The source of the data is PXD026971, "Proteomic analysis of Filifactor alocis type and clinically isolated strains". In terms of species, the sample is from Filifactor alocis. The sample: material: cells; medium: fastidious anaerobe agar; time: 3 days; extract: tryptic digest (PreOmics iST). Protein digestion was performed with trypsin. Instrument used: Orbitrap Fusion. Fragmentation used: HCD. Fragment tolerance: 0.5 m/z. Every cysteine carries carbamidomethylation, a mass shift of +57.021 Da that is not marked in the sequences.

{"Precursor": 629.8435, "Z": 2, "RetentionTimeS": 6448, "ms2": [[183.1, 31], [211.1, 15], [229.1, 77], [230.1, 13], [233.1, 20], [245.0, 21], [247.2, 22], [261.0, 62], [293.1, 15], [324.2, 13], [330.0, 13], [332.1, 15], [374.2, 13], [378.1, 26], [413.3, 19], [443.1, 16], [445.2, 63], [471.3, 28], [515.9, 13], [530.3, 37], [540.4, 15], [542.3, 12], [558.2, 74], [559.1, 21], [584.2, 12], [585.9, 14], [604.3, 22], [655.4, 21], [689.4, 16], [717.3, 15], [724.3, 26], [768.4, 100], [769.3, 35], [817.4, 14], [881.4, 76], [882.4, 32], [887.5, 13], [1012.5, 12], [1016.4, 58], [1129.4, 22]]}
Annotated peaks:
* 247.2 = y2
* 378.1 = y3
* 604.3 = y5
* 332.1 = b3
* 445.2 = b4
* 558.2 = b5
* 655.4 = b6
* 768.4 = b7
* 881.4 = b8
* 1012.5 = b9
* 229.1 = y2-H2O
* 559.1 = b5+i
* 769.3 = b7+i
* 882.4 = b8+i
Best hit: SPM[Oxidation]ILPIIMEV - 0.99
Modified residues: oxidation on M3; Formula: C57H99N11O16S2; Theoretical neutral mass: 1257.6713 Da; Mass error: +0.9 ppm; Matched intensity: 52%